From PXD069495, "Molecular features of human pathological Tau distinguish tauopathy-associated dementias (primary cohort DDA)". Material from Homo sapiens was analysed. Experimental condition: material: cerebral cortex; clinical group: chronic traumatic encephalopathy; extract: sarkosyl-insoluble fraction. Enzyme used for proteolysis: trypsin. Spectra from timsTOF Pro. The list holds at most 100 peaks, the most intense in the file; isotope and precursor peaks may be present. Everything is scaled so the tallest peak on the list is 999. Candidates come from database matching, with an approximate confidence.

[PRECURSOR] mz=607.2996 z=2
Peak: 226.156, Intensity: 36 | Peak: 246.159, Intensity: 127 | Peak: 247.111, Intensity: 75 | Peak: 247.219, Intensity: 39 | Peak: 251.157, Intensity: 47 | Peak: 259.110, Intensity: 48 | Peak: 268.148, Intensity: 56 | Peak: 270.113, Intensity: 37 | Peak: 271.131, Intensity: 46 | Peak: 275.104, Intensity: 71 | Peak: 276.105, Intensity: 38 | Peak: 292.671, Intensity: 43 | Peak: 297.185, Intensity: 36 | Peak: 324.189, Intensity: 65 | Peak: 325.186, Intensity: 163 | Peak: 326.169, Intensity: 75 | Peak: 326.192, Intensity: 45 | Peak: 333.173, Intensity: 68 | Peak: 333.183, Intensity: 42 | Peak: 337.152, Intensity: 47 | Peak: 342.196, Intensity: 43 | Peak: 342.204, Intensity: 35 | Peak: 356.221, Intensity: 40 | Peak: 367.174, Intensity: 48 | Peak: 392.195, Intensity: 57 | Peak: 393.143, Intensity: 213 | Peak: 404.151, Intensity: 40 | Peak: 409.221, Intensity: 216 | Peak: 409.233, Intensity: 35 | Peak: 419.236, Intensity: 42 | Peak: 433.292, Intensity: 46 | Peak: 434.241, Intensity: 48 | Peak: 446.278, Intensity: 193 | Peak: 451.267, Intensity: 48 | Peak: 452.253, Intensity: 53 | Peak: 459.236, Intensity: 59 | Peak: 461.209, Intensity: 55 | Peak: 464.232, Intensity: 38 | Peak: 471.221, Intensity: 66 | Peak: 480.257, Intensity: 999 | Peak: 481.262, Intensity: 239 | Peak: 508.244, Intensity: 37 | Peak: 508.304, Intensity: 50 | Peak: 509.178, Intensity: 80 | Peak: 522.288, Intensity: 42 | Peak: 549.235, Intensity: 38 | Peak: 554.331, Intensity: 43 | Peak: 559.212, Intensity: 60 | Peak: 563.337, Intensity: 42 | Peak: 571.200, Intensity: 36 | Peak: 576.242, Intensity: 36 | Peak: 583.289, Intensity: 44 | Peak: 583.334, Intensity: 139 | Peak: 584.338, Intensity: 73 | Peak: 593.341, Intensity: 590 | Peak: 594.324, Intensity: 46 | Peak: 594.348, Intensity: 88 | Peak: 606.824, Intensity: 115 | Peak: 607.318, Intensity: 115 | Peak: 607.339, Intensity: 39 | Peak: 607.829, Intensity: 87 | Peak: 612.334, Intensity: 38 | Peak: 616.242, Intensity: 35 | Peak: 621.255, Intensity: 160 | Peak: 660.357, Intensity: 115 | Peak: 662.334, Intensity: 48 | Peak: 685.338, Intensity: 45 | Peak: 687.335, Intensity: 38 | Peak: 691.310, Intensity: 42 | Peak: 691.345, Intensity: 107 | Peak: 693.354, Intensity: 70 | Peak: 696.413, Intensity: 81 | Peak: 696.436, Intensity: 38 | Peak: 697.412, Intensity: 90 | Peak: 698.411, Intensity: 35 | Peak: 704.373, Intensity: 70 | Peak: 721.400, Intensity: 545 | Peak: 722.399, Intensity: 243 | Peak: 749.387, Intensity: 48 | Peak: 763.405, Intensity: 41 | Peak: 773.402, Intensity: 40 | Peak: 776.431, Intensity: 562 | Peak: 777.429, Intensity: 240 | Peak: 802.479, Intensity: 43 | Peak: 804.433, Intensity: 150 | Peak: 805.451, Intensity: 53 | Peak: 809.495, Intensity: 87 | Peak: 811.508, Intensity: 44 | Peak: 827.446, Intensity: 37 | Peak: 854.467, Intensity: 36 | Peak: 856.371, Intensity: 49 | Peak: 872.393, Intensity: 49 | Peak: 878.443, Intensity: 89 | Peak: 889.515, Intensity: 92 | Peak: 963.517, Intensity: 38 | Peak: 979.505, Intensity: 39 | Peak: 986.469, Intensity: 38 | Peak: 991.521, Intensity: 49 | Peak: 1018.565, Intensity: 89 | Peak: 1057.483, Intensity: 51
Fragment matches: y2 at 246.159, y3 at 409.221, y4 at 480.257, y5 at 593.341, y6 at 721.400, y7 at 872.393, b3 at 342.204, b5 at 621.255, y3-NH3 at 392.195, y6-NH3 at 704.373, b3-H2O at 324.189, internal IC[Trioxidation]Q at 393.143, y4 isotope at 481.262, y5 isotope at 594.348, y6 isotope at 722.399
Rank 1: DIIC[Trioxidation]QIAYAR
ID confidence: strong, 90%
Molecular formula: C51H84N14O18S; Monoisotopic mass: 1212.5809 Da; Precursor mass error: +3.1 ppm; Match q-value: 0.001; Source protein: Large ribosomal subunit protein uL18 (RPL5, P46777); Organism: Homo sapiens; Neutral mass: 1212.585 Da